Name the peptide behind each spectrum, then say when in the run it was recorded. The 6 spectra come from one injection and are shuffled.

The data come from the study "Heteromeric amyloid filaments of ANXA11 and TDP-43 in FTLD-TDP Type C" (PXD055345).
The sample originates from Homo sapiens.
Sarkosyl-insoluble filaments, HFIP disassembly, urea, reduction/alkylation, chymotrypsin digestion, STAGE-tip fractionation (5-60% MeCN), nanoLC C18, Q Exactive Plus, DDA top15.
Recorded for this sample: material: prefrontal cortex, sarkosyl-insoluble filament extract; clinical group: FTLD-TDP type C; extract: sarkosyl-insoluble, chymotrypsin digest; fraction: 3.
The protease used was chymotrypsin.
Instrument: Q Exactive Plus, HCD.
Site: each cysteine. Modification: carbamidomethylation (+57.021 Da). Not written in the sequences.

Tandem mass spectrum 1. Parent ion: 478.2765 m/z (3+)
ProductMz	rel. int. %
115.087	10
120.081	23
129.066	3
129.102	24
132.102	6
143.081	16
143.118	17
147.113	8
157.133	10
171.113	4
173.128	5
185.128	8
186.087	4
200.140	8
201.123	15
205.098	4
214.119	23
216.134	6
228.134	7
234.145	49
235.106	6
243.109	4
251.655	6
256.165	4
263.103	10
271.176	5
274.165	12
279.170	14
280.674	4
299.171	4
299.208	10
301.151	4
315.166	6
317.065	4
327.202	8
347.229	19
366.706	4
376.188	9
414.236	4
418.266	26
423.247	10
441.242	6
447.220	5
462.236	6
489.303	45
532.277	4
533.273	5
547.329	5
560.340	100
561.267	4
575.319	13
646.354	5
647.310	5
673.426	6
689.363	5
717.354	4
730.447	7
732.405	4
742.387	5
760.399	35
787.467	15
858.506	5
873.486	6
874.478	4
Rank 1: AKDFLAGGIAAAISK - very high
Interpreted peaks: 147.113 -> y(1), 234.145 -> y(2), 347.229 -> y(3), 418.266 -> y(4), 489.303 -> y(5), 560.340 -> y(6), 280.674 -> y(6)^2, 673.426 -> y(7), 730.447 -> y(8), 787.467 -> y(9), 858.506 -> y(10), 200.140 -> b(2), 315.166 -> b(3), 462.236 -> b(4), 575.319 -> b(5), 646.354 -> b(6), 760.399 -> b(8), 873.486 -> b(9), 129.102 -> y(1)-H2O, 216.134 -> y(2)-H2O, 201.123 -> y(4)-NH3^2, 742.387 -> b(8)-H2O, 732.405 -> a(8), 115.087 -> internal AA-CO, 129.066 -> internal AG, 143.081 -> internal AA, 143.118 -> internal GI-CO, 157.133 -> internal LA-CO, 171.113 -> internal GI, 185.128 -> internal LA, 186.087 -> internal AGG, 214.119 -> internal AAA, 228.134 -> internal GGI, 235.106 -> internal DF-CO, 256.165 -> internal IAA, 263.103 -> internal DF, 299.171 -> internal LAGG, 327.202 -> internal IAAA, 376.188 -> internal DFL, 120.081 -> Imm-F
Elution time: 85.9 minutes

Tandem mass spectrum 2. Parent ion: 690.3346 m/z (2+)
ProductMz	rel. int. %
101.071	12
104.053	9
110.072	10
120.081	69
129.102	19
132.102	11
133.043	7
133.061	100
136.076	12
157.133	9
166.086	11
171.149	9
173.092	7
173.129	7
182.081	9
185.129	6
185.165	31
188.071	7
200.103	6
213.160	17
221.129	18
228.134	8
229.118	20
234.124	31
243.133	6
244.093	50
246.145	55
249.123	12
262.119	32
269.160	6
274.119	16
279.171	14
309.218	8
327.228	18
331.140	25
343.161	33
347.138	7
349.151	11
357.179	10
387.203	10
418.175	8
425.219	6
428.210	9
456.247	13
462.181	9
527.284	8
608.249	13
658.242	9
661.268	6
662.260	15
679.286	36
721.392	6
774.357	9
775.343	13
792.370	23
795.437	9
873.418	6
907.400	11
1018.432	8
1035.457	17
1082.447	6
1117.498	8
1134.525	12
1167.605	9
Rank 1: NFSMQAIDQVIN - very high
Interpreted peaks: 133.061 -> y(1), 246.145 -> y(2), 262.119 -> b(2), 349.151 -> b(3), 608.249 -> b(5), 679.286 -> b(6), 792.370 -> b(7), 907.400 -> b(8), 1035.457 -> b(9), 1134.525 -> b(10), 228.134 -> y(2)-H2O, 229.118 -> y(2)-NH3, 456.247 -> y(4)-NH3, 331.140 -> b(3)-H2O, 462.181 -> b(4)-H2O, 662.260 -> b(6)-NH3, 774.357 -> b(7)-H2O, 775.343 -> b(7)-NH3, 1018.432 -> b(9)-NH3, 1117.498 -> b(10)-NH3, 234.124 -> a(2), 157.133 -> internal AI-CO, 185.129 -> internal AI, 185.165 -> internal VI-CO, 200.103 -> internal QA, 213.160 -> internal VI, 244.093 -> internal DQ, 343.161 -> internal DQV, 347.138 -> internal SMQ, 357.179 -> internal IDQ, 418.175 -> internal SMQA, 101.071 -> Imm-Q, 104.053 -> Imm-M, 120.081 -> Imm-F
Elution time: 95.7 minutes

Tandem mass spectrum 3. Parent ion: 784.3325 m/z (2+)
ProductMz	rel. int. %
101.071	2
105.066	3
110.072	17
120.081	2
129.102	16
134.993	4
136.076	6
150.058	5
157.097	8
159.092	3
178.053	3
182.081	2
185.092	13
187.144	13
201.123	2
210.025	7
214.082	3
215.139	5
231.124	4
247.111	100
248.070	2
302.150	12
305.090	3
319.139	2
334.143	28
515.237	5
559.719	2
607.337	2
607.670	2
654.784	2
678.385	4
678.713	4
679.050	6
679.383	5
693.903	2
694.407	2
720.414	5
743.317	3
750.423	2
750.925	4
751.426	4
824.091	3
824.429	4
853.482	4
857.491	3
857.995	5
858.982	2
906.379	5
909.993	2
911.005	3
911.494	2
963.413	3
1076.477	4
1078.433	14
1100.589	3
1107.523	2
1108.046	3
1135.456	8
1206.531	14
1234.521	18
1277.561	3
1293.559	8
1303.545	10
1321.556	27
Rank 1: GRWDNNYGDGVSPM - very high
Interpreted peaks: 150.058 -> y(1), 247.111 -> y(2), 334.143 -> y(3), 515.237 -> b(4), 743.317 -> b(6), 906.379 -> b(7), 963.413 -> b(8), 1078.433 -> b(9), 1135.456 -> b(10), 1234.521 -> b(11), 1321.556 -> b(12), 559.719 -> b(10)-NH3^2, 1303.545 -> b(12)-H2O, 1206.531 -> a(11), 1293.559 -> a(12), 129.102 -> internal GV-CO, 157.097 -> internal GV, 185.092 -> internal SP, 136.076 -> Imm-Y, 159.092 -> Imm-W
Elution time: 62.3 minutes

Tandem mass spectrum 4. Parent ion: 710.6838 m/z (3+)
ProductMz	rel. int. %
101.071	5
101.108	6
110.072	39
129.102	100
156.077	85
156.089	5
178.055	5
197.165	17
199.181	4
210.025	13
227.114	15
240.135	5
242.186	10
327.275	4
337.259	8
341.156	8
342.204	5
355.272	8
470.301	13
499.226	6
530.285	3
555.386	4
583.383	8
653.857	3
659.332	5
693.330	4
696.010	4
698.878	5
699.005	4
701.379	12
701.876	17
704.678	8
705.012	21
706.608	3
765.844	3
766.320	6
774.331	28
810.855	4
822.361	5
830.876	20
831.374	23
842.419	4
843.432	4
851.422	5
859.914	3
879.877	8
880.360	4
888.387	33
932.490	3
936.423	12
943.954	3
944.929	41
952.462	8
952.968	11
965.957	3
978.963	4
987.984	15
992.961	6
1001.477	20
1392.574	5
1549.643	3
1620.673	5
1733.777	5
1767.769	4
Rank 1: KLIDIGNSCRTSGQTSANAH - very high
Interpreted peaks: 156.077 -> y(1), 227.114 -> y(2), 341.156 -> y(3), 499.226 -> y(5), 774.331 -> y(15)^2, 830.876 -> y(16)^2, 888.387 -> y(17)^2, 944.929 -> y(18)^2, 1001.477 -> y(19)^2, 242.186 -> b(2), 355.272 -> b(3), 470.301 -> b(4), 583.383 -> b(5), 859.914 -> b(16)^2, 952.462 -> b(18)^2, 987.984 -> b(19)^2, 822.361 -> y(16)-NH3^2, 879.877 -> y(17)-NH3^2, 936.423 -> y(18)-NH3^2, 992.961 -> y(19)-NH3^2, 337.259 -> b(3)-H2O, 851.422 -> b(16)-NH3^2, 943.954 -> b(18)-NH3^2, 101.108 -> a(1), 327.275 -> a(3), 555.386 -> a(5), 704.678 -> precursor-H2O^3, 705.012 -> precursor-NH3^3, 342.204 -> internal LID, 101.071 -> Imm-Q, 110.072 -> Imm-H, 831.374 -> y(16)^2 M+1, 952.968 -> b(18)^2 M+1
Elution time: 33.5 minutes

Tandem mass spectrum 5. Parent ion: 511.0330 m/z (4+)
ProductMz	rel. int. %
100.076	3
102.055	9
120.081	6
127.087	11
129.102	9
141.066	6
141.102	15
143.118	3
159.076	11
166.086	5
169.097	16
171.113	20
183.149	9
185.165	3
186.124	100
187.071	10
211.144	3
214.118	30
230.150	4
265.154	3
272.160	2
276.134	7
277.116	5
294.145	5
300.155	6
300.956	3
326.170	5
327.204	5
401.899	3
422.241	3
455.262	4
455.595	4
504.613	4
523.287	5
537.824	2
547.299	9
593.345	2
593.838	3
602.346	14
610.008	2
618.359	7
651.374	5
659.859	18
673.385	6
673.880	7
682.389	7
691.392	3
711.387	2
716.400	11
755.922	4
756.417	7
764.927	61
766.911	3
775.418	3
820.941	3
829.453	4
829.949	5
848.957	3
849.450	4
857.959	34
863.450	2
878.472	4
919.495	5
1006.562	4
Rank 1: NVIGEPIDERGPIKTKQF - very high
Interpreted peaks: 166.086 -> y(1), 294.145 -> y(2), 422.241 -> y(3), 523.287 -> y(4), 537.824 -> y(9)^2, 602.346 -> y(10)^2, 401.899 -> y(10)^3, 659.859 -> y(11)^2, 716.400 -> y(12)^2, 764.927 -> y(13)^2, 829.453 -> y(14)^2, 857.959 -> y(15)^2, 610.008 -> y(16)^3, 214.118 -> b(2), 327.204 -> b(3), 276.134 -> y(2)-H2O, 277.116 -> y(2)-NH3, 593.345 -> y(10)-H2O^2, 593.838 -> y(10)-NH3^2, 755.922 -> y(13)-H2O^2, 756.417 -> y(13)-NH3^2, 820.941 -> y(14)-NH3^2, 848.957 -> y(15)-H2O^2, 849.450 -> y(15)-NH3^2, 186.124 -> a(2), 143.118 -> internal IG-CO, 159.076 -> internal GE-CO, 171.113 -> internal IG, 183.149 -> internal PI-CO, 187.071 -> internal GE, 211.144 -> internal PI, 230.150 -> internal KT, 300.155 -> internal IGE, 326.170 -> internal PID, 102.055 -> Imm-E, 120.081 -> Imm-F, 829.949 -> y(14)^2 M+1
Elution time: 61.9 minutes

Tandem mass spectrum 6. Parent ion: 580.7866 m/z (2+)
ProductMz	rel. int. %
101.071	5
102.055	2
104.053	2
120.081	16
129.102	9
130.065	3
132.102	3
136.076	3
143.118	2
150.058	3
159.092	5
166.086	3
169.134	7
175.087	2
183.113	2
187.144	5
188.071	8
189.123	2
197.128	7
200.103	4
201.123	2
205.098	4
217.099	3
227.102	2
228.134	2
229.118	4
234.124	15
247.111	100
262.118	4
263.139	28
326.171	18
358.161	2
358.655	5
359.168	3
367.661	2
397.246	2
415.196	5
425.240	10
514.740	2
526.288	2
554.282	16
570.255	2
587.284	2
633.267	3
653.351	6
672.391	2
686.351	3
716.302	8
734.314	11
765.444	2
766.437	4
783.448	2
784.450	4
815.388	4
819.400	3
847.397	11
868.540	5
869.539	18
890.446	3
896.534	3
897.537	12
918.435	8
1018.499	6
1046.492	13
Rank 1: NFPVEVEVPM - very high
Interpreted peaks: 150.058 -> y(1), 247.111 -> y(2), 262.118 -> b(2), 359.168 -> b(3), 587.284 -> b(5), 686.351 -> b(6), 815.388 -> b(7), 570.255 -> b(5)-NH3, 234.124 -> a(2), 326.171 -> internal PVE, 358.161 -> internal EVE, 425.240 -> internal PVEV, 554.282 -> internal PVEVE, 653.351 -> internal PVEVEV, 102.055 -> Imm-E, 104.053 -> Imm-M, 120.081 -> Imm-F
Elution time: 97.0 minutes